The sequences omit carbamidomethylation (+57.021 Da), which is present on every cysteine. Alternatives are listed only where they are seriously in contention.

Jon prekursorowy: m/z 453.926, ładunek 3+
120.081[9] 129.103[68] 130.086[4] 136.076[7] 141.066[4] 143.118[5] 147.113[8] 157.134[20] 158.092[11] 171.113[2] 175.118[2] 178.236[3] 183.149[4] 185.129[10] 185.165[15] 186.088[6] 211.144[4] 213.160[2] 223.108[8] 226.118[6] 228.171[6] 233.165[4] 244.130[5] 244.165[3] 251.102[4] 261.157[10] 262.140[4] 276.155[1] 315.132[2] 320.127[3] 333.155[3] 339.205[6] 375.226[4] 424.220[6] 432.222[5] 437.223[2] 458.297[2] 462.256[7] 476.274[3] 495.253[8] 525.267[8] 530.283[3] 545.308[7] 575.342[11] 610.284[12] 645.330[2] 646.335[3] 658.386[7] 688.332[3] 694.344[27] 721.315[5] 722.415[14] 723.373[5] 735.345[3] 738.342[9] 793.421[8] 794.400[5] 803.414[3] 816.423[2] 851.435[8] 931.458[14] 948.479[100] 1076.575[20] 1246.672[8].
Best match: LAVKPLQDAYNK 0.99
Modified residues: none; Monoisotopic mass: 1358.7558 Da; Share of listed intensity explained: 63%; Bonds covered: 10 of 11; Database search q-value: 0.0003; Protein match: Carboxypeptidase (LOC113493178, A0A7E5VET8); Position in protein: 264-275; Protein's organism: Trichoplusia ni
Marked peaks: 147.11 (y1); 261.16 (y2); 424.22 (y3); 495.25 (y4); 610.28 (y5); 738.34 (y6); 948.48 (y8); 1076.58 (y9); 1246.67 (y11); 185.13 (b2); 129.10 (y1-H2O); 130.09 (y1-NH3); 244.13 (y2-NH3); 721.32 (y6-NH3); 931.46 (y8-NH3); 530.28 (y9-NH3++); 157.13 (a2); 143.12 (internal AV-CO); 171.11 (internal AV); 183.15 (internal PL-CO); 211.14 (internal PL); 228.17 (internal VK); 315.13 (internal QDA); 339.21 (internal PLQ); 525.27 (internal PLQDA); 688.33 (internal PLQDAY); 136.08 (immonium Y)

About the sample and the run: The study covers Spodoptera frugiperda and Trichoplusia ni. The sample: strain: High Five; material: cells; extract: tryptic peptides, high pH reversed-phase prefractionated; method: MaxQuant Andromeda peak list, HCD FTMS. Proteins were proteolysed with trypsin. Peaks come from MaxQuant's processed lists, in which most multiply charged fragments are given as 1+.